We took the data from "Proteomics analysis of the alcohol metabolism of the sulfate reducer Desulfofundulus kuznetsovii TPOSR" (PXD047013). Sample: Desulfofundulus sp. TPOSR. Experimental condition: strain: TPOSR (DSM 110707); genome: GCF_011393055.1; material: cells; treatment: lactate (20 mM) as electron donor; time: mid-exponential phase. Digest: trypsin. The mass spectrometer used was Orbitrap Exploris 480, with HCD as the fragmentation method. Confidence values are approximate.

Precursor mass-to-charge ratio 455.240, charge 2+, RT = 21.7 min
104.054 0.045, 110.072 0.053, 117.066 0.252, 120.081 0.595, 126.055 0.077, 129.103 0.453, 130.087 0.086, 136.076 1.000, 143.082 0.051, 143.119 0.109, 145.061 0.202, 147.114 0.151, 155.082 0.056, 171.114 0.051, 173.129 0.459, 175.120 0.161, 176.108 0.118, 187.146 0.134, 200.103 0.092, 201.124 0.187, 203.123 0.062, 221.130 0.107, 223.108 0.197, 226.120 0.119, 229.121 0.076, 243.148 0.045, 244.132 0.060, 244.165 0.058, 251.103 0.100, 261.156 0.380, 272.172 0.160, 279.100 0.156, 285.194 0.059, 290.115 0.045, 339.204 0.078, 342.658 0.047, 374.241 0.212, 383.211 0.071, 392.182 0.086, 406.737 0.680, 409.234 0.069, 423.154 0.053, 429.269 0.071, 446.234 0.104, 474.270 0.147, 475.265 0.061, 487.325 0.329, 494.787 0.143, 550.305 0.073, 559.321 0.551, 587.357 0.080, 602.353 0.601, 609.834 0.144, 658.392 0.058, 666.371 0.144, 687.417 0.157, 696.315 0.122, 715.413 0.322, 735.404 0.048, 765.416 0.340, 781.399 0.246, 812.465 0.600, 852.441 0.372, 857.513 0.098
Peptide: GSYDILNK (prob. 0.99)
Molecular formula: C40H64N10O14 | Matched intensity: 41% | Bonds covered: 7 of 7 | Source protein: NAD(P)-dependent iron-only hydrogenase catalytic subunit (SAMN02745219_02958, A0A1M6KRP4) | Position in protein: 607-614 | Residues whose order the peaks leave open: none
Identified fragments: 117.066 is a2, 129.103 is y1-H2O, 130.087 is y1-NH3, 136.076 is imm(Y), 145.061 is b2, 147.114 is y1, 243.148 is y2-H2O, 244.132 is y2-NH3, 244.165 is y4(2+), 261.156 is y2, 290.115 is b3-H2O, 374.241 is y3, 383.211 is y6(2+), 392.182 is internal YDI, 423.154 is b4, 446.234 is p-H2O(2+), 487.325 is y4, 602.353 is y5, 765.416 is y6, 852.441 is y7